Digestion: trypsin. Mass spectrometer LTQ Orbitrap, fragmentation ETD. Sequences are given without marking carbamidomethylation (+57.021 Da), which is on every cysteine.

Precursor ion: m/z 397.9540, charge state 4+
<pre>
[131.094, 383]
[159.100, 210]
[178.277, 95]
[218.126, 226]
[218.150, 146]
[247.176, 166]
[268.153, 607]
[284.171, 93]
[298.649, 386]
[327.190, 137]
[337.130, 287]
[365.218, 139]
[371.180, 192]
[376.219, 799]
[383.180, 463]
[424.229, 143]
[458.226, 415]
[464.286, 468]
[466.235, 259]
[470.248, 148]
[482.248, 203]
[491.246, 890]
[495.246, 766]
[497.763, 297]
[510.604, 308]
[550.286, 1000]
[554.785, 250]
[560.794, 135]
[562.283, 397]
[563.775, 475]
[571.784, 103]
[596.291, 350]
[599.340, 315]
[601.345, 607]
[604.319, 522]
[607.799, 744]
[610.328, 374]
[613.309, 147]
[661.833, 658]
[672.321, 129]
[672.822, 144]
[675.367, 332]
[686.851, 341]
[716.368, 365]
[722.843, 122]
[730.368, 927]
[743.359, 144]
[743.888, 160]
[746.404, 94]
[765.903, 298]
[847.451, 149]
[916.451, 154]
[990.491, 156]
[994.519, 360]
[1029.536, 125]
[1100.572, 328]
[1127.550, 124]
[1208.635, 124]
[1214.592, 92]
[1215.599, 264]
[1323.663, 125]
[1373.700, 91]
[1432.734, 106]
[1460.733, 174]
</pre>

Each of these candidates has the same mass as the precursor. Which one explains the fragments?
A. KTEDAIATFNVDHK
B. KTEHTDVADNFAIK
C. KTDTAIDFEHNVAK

Answer: A, KTEDAIATFNVDHK.

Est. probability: 0.99
Peaks accounted for: 550.286 z10^2, 730.368 c13^2, 491.246 c4, 376.219 c3, 607.799 z11^2, 661.833 c12^2, 268.153 z2, 604.319 c11^2, 383.180 z3, 458.226 z8^2, 562.283 c5, 298.649 z5^2, 131.094 z1, 994.519 c9, 596.291 z5, 675.367 c6, 1100.572 z10+H, 497.763 c9^2, 1215.599 z11+H, 554.785 c10^2, 482.248 z4, 247.176 c2, 916.451 z8+H, 847.451 c8, 743.359 z6, 672.822 z12^2 isotope, 424.229 c8^2, 672.321 z12^2, 1029.536 z9+H, 722.843 z13^2, 746.404 c7, 284.171 y2, 1214.592 z11